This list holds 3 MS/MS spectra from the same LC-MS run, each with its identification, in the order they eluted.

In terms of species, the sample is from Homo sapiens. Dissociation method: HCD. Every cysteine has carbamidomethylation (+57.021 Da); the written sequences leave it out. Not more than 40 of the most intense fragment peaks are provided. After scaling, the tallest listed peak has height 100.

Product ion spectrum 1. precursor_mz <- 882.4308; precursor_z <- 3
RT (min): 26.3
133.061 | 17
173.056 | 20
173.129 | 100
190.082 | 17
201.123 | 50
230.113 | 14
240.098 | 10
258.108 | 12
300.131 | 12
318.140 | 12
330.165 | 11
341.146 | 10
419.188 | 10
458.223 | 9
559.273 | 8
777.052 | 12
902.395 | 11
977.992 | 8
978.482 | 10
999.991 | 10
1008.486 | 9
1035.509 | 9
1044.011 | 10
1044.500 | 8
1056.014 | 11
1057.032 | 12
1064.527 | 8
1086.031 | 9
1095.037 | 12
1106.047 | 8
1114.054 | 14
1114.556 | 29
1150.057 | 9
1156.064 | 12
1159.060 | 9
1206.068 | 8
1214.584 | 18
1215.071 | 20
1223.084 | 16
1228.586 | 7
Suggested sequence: TVEQTATTTNKKPGQGTPNSANTQGN (0.90)
Interpreted peaks: y1 133.061 | y2 190.082 | y3 318.140 | y4 419.188 | y9 902.395 | y20^2+ 1008.486 | y21^2+ 1044.011 | y24^2+ 1223.084 | b2 201.123 | b3 330.165 | b4 458.223 | b5 559.273 | b19^2+ 977.992 | b21^2+ 1057.032 | b22^2+ 1114.054 | y2-17 173.056 | y3-18 300.131 | y22-17^2+ 1086.031 | y23-17^2+ 1150.057 | y24-17^2+ 1214.584 | b23-17^2+ 1156.064 | a2 173.129 | QT internal 230.113 | EQ-18 internal 240.098 | EQ internal 258.108 | b22^2+ isotope 1114.556

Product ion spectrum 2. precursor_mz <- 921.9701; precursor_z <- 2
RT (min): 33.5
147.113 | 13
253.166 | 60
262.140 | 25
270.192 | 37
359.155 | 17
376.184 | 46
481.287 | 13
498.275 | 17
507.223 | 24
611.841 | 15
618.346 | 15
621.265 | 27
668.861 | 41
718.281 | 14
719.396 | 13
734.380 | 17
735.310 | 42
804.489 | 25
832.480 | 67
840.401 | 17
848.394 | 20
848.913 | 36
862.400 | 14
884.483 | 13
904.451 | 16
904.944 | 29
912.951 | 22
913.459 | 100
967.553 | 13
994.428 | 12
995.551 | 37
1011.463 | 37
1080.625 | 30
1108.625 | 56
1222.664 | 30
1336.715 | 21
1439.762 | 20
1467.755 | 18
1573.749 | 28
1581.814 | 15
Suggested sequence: IRPNHTIYINNMNDK (0.99)
Interpreted peaks: y1 147.113 | y2 262.140 | y3 376.184 | y4 507.223 | y5 621.265 | y6 735.310 | y7 848.394 | y8 1011.463 | y13 1573.749 | b2 270.192 | b4 481.287 | b5 618.346 | b6 719.396 | b7 832.480 | b8 995.551 | b8^2+ 498.275 | b9 1108.625 | b10 1222.664 | b10^2+ 611.841 | b11 1336.715 | b11^2+ 668.861 | b12 1467.755 | b12^2+ 734.380 | b13 1581.814 | b14^2+ 848.913 | y3-17 359.155 | y6-17 718.281 | y8-17 994.428 | b2-17 253.166 | b14-17^2+ 840.401 | a7 804.489 | a8 967.553 | a9 1080.625 | a12 1439.762 | precursor-17^2+ 913.459

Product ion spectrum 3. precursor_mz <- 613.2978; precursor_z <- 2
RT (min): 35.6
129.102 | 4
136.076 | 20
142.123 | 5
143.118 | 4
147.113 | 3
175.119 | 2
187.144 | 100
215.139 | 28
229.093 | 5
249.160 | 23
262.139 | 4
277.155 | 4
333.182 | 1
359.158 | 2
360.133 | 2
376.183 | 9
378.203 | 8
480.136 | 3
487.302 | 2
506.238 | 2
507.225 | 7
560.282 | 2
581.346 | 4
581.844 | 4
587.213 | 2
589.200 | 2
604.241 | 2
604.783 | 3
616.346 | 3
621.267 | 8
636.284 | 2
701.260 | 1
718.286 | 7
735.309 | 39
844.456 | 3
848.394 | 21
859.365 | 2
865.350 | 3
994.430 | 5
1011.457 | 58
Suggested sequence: TIYINNMNDK (0.99)
Interpreted peaks: y1 147.113 | y2 262.139 | y3 376.183 | y4 507.225 | y5 621.267 | y6 735.309 | y7 848.394 | y8 1011.457 | b2 215.139 | b3 378.203 | y1-18 129.102 | y3-17 359.158 | y5-17 604.241 | y6-17 718.286 | y8-17 994.430 | a2 187.144 | precursor-17^2+ 604.783 | NN internal 229.093 | IY-28 internal 249.160 | IY internal 277.155 | NNM internal 360.133 | immonium Y 136.076